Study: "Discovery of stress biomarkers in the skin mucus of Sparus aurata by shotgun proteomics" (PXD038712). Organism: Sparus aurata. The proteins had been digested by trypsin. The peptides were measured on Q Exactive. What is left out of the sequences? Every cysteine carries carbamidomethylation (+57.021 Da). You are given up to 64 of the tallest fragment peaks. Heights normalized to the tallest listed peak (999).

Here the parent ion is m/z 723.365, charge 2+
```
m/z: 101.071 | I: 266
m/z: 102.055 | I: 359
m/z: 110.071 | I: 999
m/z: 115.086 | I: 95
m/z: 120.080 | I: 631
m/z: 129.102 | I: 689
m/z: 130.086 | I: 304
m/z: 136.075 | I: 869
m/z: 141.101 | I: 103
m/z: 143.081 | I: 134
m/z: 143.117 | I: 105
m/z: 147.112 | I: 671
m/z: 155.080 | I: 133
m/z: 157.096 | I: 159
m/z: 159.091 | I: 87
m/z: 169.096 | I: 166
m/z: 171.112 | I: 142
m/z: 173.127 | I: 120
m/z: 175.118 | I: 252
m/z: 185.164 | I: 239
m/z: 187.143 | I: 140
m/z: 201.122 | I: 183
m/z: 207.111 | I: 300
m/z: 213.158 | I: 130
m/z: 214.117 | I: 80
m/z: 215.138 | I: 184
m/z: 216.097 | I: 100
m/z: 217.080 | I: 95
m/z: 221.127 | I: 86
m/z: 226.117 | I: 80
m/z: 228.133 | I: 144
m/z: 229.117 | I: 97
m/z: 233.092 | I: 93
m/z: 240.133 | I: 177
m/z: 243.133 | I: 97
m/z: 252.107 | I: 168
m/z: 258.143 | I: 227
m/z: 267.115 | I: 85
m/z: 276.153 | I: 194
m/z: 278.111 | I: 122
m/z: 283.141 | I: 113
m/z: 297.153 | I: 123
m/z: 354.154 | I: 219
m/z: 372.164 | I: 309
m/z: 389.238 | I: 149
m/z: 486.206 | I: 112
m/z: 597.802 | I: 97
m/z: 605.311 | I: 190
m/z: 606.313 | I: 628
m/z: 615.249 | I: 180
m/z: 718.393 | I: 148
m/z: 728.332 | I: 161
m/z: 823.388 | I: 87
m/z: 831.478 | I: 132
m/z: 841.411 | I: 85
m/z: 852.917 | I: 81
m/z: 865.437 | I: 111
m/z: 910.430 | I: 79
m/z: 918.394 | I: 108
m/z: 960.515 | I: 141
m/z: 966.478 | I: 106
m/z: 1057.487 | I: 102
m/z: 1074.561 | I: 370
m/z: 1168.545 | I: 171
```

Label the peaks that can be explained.
  147.112 y1 +K
  276.153 y2 +E
  389.238 y3 +L
  605.311 y5 +SE
  718.393 y6 +L
  831.478 y7 +L
  960.515 y8 +E
  1074.561 y9 +N
  606.313 y10^2 +H
  372.164 b3 +SFH
  486.206 b4 +N
  615.249 b5 +E
  728.332 b6 +L
  841.411 b7 +L
  1057.487 b9 +SE
  129.102 y1-H2O
  130.086 y1-NH3
  258.143 y2-H2O
  597.802 y10-NH3^2
  354.154 b3-H2O
  910.430 b8-H2O
  207.111 a2
  173.127 int(LS-CO)
  201.122 int(LS)
  215.138 int(EL-CO)
  217.080 int(SE)
  243.133 int(EL)
  252.107 int(HN)
  102.055 immonium E
  110.071 immonium H
  120.080 immonium F

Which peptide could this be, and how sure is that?
SFHNELLSELEK 0.99

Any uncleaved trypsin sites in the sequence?
None were missed.

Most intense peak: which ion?
The signal at m/z 110.071 corresponds to immonium H, namely the immonium ion of histidine.

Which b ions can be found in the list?
b3, b4, b5, b6, b7 and b9.

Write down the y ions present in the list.
y1, y2, y3, y5, y6, y7, y8, y9 and y10.